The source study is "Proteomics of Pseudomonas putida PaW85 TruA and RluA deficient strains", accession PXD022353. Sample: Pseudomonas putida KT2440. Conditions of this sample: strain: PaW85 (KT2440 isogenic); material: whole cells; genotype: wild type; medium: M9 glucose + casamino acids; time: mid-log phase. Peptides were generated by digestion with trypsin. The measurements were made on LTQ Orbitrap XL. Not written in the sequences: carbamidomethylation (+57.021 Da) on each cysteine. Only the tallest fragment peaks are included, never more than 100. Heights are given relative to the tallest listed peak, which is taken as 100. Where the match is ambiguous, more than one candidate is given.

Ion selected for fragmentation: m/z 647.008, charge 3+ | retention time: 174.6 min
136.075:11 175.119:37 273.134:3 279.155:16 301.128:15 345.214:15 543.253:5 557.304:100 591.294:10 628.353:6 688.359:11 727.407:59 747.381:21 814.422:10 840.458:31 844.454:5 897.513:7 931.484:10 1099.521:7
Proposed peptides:
#1 VGEGCLIGANAGIGIPLGDR (90%)
Modifications: only the fixed ones; Elemental formula: C82H139N25O27S; Bond coverage: 5 of 19; Source protein: 2,3,4,5-tetrahydropyridine-2,6-dicarboxylate N-succinyltransferase (dapD, Q88MP1); Protein positions: 256-275; Taxon: Pseudomonas putida
Peak annotations:
mz,ion
175.119,y1
557.304,y5
279.155,y5^2+
727.407,y7
897.513,y9
1099.521,b12